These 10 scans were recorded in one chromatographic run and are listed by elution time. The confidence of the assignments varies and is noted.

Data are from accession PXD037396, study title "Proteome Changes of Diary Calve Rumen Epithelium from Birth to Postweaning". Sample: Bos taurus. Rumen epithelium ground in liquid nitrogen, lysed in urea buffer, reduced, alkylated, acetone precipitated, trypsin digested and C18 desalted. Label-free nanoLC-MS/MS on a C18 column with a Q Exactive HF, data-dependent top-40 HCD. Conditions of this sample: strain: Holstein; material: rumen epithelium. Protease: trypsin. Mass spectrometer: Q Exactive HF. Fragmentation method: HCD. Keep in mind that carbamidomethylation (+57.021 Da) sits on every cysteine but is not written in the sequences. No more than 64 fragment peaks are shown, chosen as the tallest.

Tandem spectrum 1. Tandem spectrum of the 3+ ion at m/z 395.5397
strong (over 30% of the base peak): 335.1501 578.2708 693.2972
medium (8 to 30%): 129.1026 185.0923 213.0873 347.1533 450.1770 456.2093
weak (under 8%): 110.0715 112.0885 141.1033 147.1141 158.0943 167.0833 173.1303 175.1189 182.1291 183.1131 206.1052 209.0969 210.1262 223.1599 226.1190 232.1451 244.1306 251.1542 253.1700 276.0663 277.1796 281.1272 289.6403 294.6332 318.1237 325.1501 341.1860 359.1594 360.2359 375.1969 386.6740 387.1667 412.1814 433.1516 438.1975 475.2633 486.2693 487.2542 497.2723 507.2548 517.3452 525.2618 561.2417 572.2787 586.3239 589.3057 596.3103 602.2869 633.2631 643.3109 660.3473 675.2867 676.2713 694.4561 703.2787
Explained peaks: 175.1189 (y1), 360.2359 (y3), 475.2633 (y4), 589.3057 (y5), 660.3473 (y6), 325.1501 (b3), 412.1814 (b4), 525.2618 (b5), 596.3103 (b6), 158.0943 (y1-NH3), 572.2787 (y5-NH3), 643.3109 (y6-NH3), 210.1262 (b2-H2O), 507.2548 (b5-H2O), 497.2723 (a5), 112.0885 (imm. R-NH3)
Candidate peptides:
#1 QVD[Dehydrated]SLANDKGR (less likely, 25%)
#2 QVDS[Dehydrated]LANDKGR (less likely, 15%)

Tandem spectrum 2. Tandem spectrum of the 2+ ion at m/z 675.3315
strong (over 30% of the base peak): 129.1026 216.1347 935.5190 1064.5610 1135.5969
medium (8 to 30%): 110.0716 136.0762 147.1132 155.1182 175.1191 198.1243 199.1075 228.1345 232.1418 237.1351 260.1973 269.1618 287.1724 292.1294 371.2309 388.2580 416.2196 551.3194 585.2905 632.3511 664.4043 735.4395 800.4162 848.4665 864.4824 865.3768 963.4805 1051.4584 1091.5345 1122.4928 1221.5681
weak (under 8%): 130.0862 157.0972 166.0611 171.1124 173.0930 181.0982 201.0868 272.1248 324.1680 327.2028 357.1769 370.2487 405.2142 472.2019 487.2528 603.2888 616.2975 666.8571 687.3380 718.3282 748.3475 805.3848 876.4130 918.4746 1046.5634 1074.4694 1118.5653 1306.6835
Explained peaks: 175.1191 (y1), 232.1418 (y2), 603.2888 (y5), 865.3768 (y7), 1051.4584 (y8), 1122.4928 (y9), 1221.5681 (y10), 632.3511 (b5)
Candidate peptides:
#1 KVAWFDQQN[Deamidated]GR (about even, 45%)
#2 KVAWFDQ[Deamidated]QNGR (less likely, 35%)
#3 KVAWFDQQ[Deamidated]NGR (less likely, 10%)
Protein match: H1.10 linker histone (H1-10, F1MMU4); Location: 212-222; Organism: Bos taurus

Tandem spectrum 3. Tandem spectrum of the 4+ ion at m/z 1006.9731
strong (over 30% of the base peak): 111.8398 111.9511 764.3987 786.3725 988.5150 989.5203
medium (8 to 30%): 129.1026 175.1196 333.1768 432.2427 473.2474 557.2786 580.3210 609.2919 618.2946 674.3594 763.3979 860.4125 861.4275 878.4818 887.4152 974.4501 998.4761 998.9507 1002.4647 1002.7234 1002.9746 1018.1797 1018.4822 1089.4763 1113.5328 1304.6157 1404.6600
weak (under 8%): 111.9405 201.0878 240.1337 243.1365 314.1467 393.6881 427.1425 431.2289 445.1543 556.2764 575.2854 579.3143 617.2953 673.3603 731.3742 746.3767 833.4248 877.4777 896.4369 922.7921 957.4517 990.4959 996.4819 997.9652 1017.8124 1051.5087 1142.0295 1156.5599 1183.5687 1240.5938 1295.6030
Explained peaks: 175.1196 (y1), 473.2474 (y5), 786.3725 (y8), 393.6881 (y8++), 887.4152 (y9), 974.4501 (y10), 1089.4763 (y11), 609.2919 (y12++), 922.7921 (y27+++), 1051.5087 (y30+++), 1113.5328 (y32+++), 1156.5599 (y33+++), 201.0878 (b2), 445.1543 (b4), 1142.0295 (b21++), 1304.6157 (b24++), 1404.6600 (b26++), 1017.8124 (b28+++), 427.1425 (b4-H2O), 1295.6030 (b24-H2O++), 1002.4647 (parent-H2O++++), 1002.7234 (parent-NH3++++), 1002.9746 (parent-NH3++++ M+1)
Candidate peptides:
#1 EAEDLEGEEKEGATLEGERPLPVEAEKN[Deamidated]STPSEPGSGR (highly likely, 90%)
Calculated monoisotopic mass: 4023.8669 Da; Protein match: Hepatoma-derived growth factor (HDGF, Q9XSK7); Location: 171-208; Organism: Bos taurus

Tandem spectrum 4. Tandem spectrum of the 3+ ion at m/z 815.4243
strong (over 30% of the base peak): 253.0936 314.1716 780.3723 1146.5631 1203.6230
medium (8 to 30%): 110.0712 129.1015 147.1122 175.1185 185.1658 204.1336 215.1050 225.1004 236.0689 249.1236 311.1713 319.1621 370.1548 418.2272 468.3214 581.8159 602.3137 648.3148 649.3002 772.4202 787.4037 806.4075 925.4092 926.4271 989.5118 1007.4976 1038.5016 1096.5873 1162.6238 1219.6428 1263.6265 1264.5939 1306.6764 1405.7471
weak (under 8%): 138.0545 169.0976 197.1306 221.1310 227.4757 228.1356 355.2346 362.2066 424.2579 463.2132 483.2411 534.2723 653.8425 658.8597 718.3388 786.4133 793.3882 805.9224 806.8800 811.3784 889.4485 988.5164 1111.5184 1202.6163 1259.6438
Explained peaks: 147.1122 (y1), 204.1336 (y2), 319.1621 (y3), 418.2272 (y4), 1162.6238 (y11), 581.8159 (y11++), 1219.6428 (y12), 1306.6764 (y13), 653.8425 (y13++), 1405.7471 (y14), 253.0936 (b2), 534.2723 (b5), 648.3148 (b6), 811.3784 (b7), 925.4092 (b8), 463.2132 (b8++), 1038.5016 (b9), 129.1015 (y1-H2O), 1202.6163 (y12-NH3), 1264.5939 (b12-NH3), 225.1004 (a2), 314.1716 (int(VVN[Deamidated])), 110.0712 (imm. H), 1203.6230 (y12-NH3 M+1)
Candidate peptides:
#1 DHPALNYNIVSGPPSHNIVVN[Deamidated]GK with an M+1 precursor (highly likely, 90%)
Calculated monoisotopic mass: 2442.2292 Da; Protein match: Serine palmitoyltransferase 1 (SPTLC1, Q3MHG1); Location: 76-98; Organism: Bos taurus

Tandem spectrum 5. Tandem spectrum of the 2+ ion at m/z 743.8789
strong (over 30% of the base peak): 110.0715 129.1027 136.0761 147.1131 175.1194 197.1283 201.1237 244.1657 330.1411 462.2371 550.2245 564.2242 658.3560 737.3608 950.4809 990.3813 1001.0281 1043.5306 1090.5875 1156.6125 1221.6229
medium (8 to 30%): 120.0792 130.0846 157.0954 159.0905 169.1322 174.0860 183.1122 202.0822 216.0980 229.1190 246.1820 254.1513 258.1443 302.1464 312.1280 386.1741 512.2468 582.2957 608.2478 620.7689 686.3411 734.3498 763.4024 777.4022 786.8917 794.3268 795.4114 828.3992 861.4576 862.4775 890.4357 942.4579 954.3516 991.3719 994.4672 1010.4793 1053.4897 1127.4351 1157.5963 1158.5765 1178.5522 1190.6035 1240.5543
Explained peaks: 147.1131 (y1), 462.2371 (y3), 658.3560 (y5), 795.4114 (y6), 1043.5306 (y8), 1156.6125 (y9), 202.0822 (b2), 330.1411 (b3), 828.3992 (b7), 129.1027 (y1-H2O), 130.0846 (y1-NH3), 258.1443 (y2-H2O), 777.4022 (y6-H2O), 312.1280 (b3-H2O), 174.0860 (a2), 302.1464 (a3), 512.2468 (int(PVWE)), 110.0715 (imm. H), 120.0792 (imm. F), 159.0905 (imm. W)
Candidate peptides:
#1 NSQLTFHPVWEK with an M+1 precursor (almost certain, 99%)
Calculated monoisotopic mass: 1484.7412 Da; Protein match: Mucin 4, cell surface associated (MUC4, A0A3Q1MTB5); Location: 280-291; Organism: Bos taurus

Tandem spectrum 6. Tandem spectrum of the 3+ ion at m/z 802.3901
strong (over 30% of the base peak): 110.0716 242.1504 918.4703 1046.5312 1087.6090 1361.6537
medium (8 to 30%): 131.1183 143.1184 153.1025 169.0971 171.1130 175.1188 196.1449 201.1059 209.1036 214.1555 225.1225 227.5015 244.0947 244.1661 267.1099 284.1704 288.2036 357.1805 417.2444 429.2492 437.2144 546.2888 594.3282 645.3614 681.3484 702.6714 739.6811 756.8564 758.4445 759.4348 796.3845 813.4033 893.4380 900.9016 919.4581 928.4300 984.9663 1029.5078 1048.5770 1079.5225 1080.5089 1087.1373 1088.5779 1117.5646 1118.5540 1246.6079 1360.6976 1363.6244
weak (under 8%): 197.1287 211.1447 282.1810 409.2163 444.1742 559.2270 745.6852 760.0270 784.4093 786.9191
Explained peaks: 284.1704 (y2), 756.8564 (y14++), 813.4033 (y15++), 928.4300 (y17++), 984.9663 (y18++), 702.6714 (y19+++), 745.6852 (y20+++), 171.1130 (b2), 437.2144 (b4), 893.4380 (b8), 1118.5540 (b11), 900.9016 (b17++), 153.1025 (b2-H2O), 1029.5078 (b10-H2O), 143.1184 (a2), 409.2163 (a4), 796.3845 (parent-H2O+++), 242.1504 (int(GAL)), 110.0716 (imm. H)
Candidate peptides:
#1 AVEHLDDLPGALSELSDLHAHK plus a potassium ion in place of a proton (+37.956 Da), site not determined (about even, 40%)

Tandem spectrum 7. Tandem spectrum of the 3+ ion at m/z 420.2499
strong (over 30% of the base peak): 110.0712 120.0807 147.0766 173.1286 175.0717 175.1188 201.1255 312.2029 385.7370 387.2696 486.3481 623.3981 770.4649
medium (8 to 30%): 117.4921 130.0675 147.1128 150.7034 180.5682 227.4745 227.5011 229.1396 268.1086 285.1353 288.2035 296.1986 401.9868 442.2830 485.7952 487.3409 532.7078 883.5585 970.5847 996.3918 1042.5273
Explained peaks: 175.1188 (y1), 288.2035 (y2), 387.2696 (y3), 623.3981 (y5), 312.2029 (y5++), 770.4649 (y6), 385.7370 (y6++), 883.5585 (y7), 442.2830 (y7++), 970.5847 (y8), 485.7952 (y8++), 175.0717 (b2), 147.0766 (a2), 285.1353 (int(FH)), 110.0712 (imm. H), 120.0807 (imm. F)
Candidate peptides:
#1 SSLSLFHVVLR with an M+1 precursor (almost certain, 99%)
Calculated monoisotopic mass: 1256.7241 Da; Protein match: Laminin subunit alpha-3 (LAMA3, A0AAA9RWY8); Location: 776-786; Organism: Bos taurus

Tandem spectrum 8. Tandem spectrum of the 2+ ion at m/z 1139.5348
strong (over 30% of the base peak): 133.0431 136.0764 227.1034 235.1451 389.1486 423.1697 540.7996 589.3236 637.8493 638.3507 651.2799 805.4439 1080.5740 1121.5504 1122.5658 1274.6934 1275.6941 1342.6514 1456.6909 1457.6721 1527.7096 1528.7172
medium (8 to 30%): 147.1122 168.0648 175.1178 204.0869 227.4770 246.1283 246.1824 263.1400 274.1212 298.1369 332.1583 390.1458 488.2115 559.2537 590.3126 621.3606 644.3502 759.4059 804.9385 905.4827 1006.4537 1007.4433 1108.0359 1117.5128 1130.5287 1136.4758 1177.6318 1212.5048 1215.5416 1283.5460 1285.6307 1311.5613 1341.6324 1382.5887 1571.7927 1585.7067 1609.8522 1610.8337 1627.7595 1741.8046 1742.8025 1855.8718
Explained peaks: 147.1122 (y1), 246.1824 (y2), 621.3606 (y5), 905.4827 (y7), 1121.5504 (y9), 1341.6324 (y11), 1456.6909 (y12), 1527.7096 (y13), 1741.8046 (y15), 263.1400 (b2), 423.1697 (b3), 651.2799 (b5), 1007.4433 (b17-H2O++), 235.1451 (a2), 1130.5287 (parent-NH3++), 389.1486 (int(CLD)), 133.0431 (imm. C(cam)), 136.0764 (imm. Y), 1528.7172 (y13 M+1), 1742.8025 (y15 M+1)
Candidate peptides:
#1 YVCLDVAN[Deamidated]GYSEHFVEFVK with an M+1 precursor (highly likely, 90%)
Calculated monoisotopic mass: 2276.0460 Da; Protein match: GMP reductase 2 (GMPR2, Q32L93); Location: 125-143; Organism: Bos taurus

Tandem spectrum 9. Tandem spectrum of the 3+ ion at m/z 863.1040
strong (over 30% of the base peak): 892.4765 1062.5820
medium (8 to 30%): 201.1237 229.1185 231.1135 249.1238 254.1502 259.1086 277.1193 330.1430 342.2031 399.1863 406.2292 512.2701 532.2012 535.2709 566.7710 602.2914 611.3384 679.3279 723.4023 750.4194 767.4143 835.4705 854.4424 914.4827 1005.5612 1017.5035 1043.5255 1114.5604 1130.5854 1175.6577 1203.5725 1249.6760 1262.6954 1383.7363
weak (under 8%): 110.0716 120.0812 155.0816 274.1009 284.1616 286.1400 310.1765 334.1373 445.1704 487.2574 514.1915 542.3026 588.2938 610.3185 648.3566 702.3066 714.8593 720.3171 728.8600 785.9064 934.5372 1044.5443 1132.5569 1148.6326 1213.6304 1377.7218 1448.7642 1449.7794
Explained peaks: 310.1765 (y2), 610.3185 (y5), 723.4023 (y6), 854.4424 (y7), 1017.5035 (y8), 1130.5854 (y9), 1383.7363 (y12), 229.1185 (b2), 342.2031 (b3), 566.7710 (b9++), 1203.5725 (b10), 602.2914 (b10++), 679.3279 (b12++), 728.8600 (b13++), 201.1237 (a2), 254.1502 (int(PGV)), 110.0716 (imm. H)
Candidate peptides:
#1 DLLIHWCHGAPGVIYMLTQAYK with an M+1 precursor (almost certain, 99%)
Calculated monoisotopic mass: 2585.2923 Da; Protein match: Glutathione S-transferase LANCL1 (LANCL1, F1MVX2); Location: 270-291; Organism: Bos taurus

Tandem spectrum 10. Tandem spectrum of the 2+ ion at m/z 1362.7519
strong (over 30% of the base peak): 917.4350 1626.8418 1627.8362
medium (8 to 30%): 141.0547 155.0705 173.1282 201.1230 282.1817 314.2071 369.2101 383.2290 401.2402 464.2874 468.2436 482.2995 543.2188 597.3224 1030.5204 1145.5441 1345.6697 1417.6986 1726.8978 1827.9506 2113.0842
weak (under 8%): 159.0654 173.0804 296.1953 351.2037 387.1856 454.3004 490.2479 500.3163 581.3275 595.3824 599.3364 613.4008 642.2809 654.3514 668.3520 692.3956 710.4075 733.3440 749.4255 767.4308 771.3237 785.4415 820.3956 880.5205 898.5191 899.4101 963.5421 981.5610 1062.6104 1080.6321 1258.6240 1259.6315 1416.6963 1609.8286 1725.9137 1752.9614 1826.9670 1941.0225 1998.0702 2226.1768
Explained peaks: 490.2479 (y4), 733.3440 (y6), 820.3956 (y7), 917.4350 (y8), 1030.5204 (y9), 1145.5441 (y10), 1258.6240 (y11), 1345.6697 (y12), 1416.6963 (y13), 1626.8418 (y15), 1725.9137 (y16), 1826.9670 (y17), 201.1230 (b2), 314.2071 (b3), 401.2402 (b4), 500.3163 (b5), 613.4008 (b6), 785.4415 (b8), 898.5191 (b9), 899.4101 (y8-H2O), 1609.8286 (y15-NH3), 296.1953 (b3-H2O), 383.2290 (b4-H2O), 482.2995 (b5-H2O), 595.3824 (b6-H2O), 710.4075 (b7-H2O), 767.4308 (b8-H2O), 880.5205 (b9-H2O), 981.5610 (b10-H2O), 1080.6321 (b11-H2O), 173.1282 (a2), 282.1817 (int(PIA)), 369.2101 (int(PIAS)), 387.1856 (int(N[Deamidated]GLT)), 543.2188 (int(PSGWD)), 597.3224 (int(PIASID)), 1259.6315 (y11 M+1), 1417.6986 (y13 M+1), 1627.8362 (y15 M+1)
Candidate peptides:
#1 SILSVLN[Deamidated]GLTVPIASIDIPSGWDVEK (highly likely, 95%)
Calculated monoisotopic mass: 2723.4633 Da